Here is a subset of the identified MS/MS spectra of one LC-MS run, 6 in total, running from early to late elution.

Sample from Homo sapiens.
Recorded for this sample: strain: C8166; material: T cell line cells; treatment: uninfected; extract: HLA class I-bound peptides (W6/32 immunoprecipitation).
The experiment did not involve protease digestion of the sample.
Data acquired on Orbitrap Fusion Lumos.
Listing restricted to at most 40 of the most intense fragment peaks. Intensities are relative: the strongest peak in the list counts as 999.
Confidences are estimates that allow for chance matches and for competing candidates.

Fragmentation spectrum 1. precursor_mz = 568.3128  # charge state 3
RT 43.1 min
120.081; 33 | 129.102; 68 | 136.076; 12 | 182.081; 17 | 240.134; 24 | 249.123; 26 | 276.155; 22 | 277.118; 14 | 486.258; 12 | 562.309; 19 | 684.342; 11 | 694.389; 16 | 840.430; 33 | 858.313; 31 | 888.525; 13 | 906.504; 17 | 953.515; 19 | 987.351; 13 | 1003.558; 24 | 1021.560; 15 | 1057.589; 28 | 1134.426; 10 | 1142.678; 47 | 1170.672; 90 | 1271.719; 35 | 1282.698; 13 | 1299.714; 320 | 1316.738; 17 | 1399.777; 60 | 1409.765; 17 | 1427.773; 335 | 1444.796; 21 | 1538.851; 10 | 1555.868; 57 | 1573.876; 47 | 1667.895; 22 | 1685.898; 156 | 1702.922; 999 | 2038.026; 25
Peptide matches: {"RASWRIISSIEQKE": "90%"}
Bonds covered: 5 of 13
Stretches of unproven order: R1-S9
Assignments:
- y2, 276.16
- b9, 1057.59
- b10, 1170.67
- b11, 1299.71
- b12, 1427.77
- b13, 1555.87
- b11-17, 1282.70
- b12-18, 1409.77
- b13-17, 1538.85
- a10, 1142.68
- a11, 1271.72
- a12, 1399.78
- precursor-18(3+), 562.31
- precursor, 1702.92

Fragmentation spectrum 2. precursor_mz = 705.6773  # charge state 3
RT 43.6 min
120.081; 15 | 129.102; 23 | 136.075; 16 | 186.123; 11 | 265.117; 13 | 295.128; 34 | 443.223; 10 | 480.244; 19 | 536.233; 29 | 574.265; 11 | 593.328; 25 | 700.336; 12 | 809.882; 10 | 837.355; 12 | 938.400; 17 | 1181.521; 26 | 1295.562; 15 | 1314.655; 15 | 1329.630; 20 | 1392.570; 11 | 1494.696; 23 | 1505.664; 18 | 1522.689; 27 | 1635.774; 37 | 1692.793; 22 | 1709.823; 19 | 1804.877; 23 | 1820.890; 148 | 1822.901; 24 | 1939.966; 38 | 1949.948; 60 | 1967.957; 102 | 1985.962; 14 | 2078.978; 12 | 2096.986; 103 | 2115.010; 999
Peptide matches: {"YEGERAMTKDNNLLGKFE": "99%"}
Bonds covered: 10 of 17
Stretches of unproven order: Y1-E2, G3-M7, K9-D10, N12-L13
Assignments:
- y2, 295.13
- y4, 480.24
- y5, 593.33
- y16, 1822.90
- b7, 837.36
- b8, 938.40
- b10, 1181.52
- b11, 1295.56
- b13, 1522.69
- b14, 1635.77
- b15, 1692.79
- b16, 1820.89
- b17, 1967.96
- b12-17, 1392.57
- b13-17, 1505.66
- b14-17(2+), 809.88
- b17-18, 1949.95
- a2, 265.12
- a13, 1494.70
- a17, 1939.97
- precursor, 2115.01
- Imm-F, 120.08
- Imm-Y, 136.08

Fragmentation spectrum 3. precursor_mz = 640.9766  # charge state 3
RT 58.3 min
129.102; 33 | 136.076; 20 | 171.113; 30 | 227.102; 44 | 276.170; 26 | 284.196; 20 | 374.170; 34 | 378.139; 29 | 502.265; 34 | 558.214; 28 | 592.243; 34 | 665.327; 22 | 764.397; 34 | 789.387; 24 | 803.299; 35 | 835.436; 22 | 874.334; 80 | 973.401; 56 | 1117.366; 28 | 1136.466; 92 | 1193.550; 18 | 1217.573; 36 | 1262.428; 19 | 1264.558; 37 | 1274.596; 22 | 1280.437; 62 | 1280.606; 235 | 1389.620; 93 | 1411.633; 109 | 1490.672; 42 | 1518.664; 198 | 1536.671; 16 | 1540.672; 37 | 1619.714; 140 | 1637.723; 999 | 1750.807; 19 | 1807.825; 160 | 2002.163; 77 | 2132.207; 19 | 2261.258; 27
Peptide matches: {"IGIPEFKYVANMHGDET": "99%"}
Bonds covered: 11 of 16
Stretches of unproven order: N11-M12, H13-T17
Assignments:
- y5, 558.21
- y7, 803.30
- y8, 874.33
- y9, 973.40
- y10, 1136.47
- y11, 1264.56
- y12, 1411.63
- y13, 1540.67
- y14, 1637.72
- y15, 1750.81
- y16, 1807.83
- b2, 171.11
- b3, 284.20
- y14-18, 1619.71
- internal PE, 227.10
- internal FK, 276.17
- internal PEF, 374.17
- internal PEFK, 502.27
- internal PEFKY, 665.33
- internal PEFKYV, 764.40
- Imm-Y, 136.08

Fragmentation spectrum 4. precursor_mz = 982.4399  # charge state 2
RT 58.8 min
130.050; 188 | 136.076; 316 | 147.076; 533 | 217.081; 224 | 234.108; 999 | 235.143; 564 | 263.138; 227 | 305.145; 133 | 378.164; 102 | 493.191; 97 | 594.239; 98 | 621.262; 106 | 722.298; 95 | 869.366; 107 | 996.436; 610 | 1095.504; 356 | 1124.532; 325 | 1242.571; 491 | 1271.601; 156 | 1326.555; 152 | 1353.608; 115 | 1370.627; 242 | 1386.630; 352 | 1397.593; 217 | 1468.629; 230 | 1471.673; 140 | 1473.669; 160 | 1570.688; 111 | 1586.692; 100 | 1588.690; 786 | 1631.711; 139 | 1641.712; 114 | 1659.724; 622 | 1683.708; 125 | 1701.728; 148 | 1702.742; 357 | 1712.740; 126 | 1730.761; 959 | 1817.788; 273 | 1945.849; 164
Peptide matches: {"YVDDTQFVRFDSDAASQ": "99%"}
Bonds covered: 15 of 16
Stretches of unproven order: Y1-V2
Assignments:
- y1, 147.08
- y2, 234.11
- y3, 305.15
- y9, 996.44
- y10, 1095.50
- y11, 1242.57
- y12, 1370.63
- y13, 1471.67
- y14, 1586.69
- y15, 1701.73
- b2, 263.14
- b3, 378.16
- b4, 493.19
- b5, 594.24
- b6, 722.30
- b7, 869.37
- b9, 1124.53
- b10, 1271.60
- b11, 1386.63
- b12, 1473.67
- b13, 1588.69
- b14, 1659.72
- b15, 1730.76
- b16, 1817.79
- y1-17, 130.05
- y2-17, 217.08
- y12-17, 1353.61
- y15-18, 1683.71
- b13-18, 1570.69
- b14-18, 1641.71
- b15-18, 1712.74
- a2, 235.14
- Imm-Y, 136.08

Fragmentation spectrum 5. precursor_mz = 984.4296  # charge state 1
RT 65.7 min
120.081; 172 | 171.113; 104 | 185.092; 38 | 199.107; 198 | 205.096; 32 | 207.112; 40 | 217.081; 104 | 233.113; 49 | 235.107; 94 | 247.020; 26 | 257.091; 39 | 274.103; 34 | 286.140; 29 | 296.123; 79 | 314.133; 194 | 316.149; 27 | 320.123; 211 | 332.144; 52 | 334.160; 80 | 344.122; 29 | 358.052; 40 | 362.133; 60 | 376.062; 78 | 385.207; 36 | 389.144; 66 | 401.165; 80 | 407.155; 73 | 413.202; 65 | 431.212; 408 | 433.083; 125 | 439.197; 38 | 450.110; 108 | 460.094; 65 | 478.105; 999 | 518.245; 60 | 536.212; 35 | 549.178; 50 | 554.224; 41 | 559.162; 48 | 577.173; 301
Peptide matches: {"FGDFSPTDV": "99%"}
Bonds covered: 6 of 8
Stretches of unproven order: F1-G2, D8-V9
Assignments:
- y2, 233.11
- y3, 334.16
- y4, 431.21
- y5, 518.25
- b2, 205.10
- b3, 320.12
- b5, 554.22
- y3-18, 316.15
- y4-18, 413.20
- b5-18, 536.21
- internal SPT, 286.14
- internal PTD-18, 296.12
- internal PTD, 314.13
- internal SPTD, 401.17
- internal GDFS, 407.16
- Imm-F, 120.08

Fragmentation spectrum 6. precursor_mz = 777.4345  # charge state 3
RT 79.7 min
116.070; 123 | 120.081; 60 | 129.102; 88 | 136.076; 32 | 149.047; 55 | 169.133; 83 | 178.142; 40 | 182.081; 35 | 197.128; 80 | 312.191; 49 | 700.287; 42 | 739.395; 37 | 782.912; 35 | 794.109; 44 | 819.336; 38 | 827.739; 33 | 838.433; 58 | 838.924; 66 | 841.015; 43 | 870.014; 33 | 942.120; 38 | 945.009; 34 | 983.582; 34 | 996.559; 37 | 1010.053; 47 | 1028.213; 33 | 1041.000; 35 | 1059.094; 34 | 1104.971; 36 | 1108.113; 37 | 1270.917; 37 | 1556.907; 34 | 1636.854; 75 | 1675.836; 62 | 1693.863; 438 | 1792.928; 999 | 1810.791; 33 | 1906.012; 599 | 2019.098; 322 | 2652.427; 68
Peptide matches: {"GVPLYRHIADLAGNSEVILPVP": "90%"}
Bonds covered: 7 of 21
Stretches of unproven order: G1-N14, P20-V21
Assignments:
- y1, 116.07
- y3, 312.19
- b14(2+), 739.40
- b15(2+), 782.91
- b16, 1693.86
- b17, 1792.93
- b18, 1906.01
- b19, 2019.10
- b19(2+), 1010.05
- b21(2+), 1108.11
- y2-18, 197.13
- b16-18(2+), 838.43
- b16-17(2+), 838.92
- a2, 129.10
- Imm-Y, 136.08